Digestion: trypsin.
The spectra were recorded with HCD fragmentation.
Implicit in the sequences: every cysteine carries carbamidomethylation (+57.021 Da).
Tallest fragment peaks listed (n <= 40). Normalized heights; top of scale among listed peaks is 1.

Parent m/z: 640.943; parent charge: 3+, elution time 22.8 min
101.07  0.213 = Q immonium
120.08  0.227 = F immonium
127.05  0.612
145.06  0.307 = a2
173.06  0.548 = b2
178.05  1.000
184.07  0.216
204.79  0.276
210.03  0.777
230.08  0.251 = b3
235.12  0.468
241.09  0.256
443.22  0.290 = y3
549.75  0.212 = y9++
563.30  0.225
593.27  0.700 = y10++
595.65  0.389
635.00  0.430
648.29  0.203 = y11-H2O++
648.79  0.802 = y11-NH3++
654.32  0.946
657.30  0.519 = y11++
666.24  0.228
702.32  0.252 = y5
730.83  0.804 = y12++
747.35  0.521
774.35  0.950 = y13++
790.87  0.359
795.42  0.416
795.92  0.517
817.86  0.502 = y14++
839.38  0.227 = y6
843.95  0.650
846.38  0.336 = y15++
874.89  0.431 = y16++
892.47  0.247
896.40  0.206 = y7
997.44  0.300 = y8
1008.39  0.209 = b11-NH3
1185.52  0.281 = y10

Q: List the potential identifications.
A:
#1 GDGGSSFQSTTGHCVHMR (99%)

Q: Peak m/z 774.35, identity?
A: mz=774.35; ion=y13++; description=the last 13 residues (SFQSTTGHCVHMR), charge 2+